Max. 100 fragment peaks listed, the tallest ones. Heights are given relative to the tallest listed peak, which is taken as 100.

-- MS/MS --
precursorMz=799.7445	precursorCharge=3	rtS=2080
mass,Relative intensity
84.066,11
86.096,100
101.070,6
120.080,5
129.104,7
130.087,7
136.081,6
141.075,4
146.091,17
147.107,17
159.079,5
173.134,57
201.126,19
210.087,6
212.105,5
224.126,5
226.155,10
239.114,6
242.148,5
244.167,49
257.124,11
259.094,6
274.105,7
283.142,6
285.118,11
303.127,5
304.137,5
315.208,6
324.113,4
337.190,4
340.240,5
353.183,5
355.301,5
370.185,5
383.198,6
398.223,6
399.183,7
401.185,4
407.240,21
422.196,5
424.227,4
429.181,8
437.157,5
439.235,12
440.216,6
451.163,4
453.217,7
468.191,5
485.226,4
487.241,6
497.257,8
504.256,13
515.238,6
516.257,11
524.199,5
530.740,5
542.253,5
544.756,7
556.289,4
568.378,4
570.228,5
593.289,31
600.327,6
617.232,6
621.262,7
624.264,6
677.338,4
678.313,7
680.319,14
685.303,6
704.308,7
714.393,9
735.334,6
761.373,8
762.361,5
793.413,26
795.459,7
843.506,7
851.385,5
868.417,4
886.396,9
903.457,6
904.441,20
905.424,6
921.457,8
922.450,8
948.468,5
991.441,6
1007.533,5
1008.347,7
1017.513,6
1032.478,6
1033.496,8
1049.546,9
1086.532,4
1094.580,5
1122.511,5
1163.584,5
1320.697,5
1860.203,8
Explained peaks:
y1 +K: 147.11
y2 +P: 244.17
y3 +Y: 407.24
y5 +AD: 593.29
y6 +S: 680.32
y7 +L: 793.41
y8 +Q: 921.46
y9 +Q: 1049.55
b2 +SI: 201.13
b9: 704.31
b10 +F: 851.39
b11 +A: 922.45
b13 +SL: 1122.51
y1-H2O: 129.10
y1-NH3: 130.09
y2-H2O: 226.16
y4-H2O: 504.26
y8-H2O: 903.46
y9-NH3: 1032.48
y9-H2O^2+: 516.26
b6-H2O: 485.23
b7-H2O: 542.25
b11-H2O: 904.44
b12-H2O: 991.44
a2: 173.13
int GT: 159.08
int LQ: 242.15
int QQ: 257.12
int SAD: 274.11
int SGGT: 303.13
imm L/I: 86.10
imm Q: 101.07
imm F: 120.08
Proposed peptide: SISGGTGSGFASLLLQQLSADYPK
P(correct): 99%
Lower-ranked matches: none close
Modified residues: none
Precursor error: -4.5 ppm
Bonds covered: 13 of 23
Protein match: Tubulin alpha chain (410614, A0A7M7R4V4)
Protein's organism: Apis mellifera
Order not fixed by the main ion series: S1-I2, S3-G9, S12-L13, A20-D21

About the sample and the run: Sampled organism(s): Apis mellifera. Cleavage enzyme: trypsin.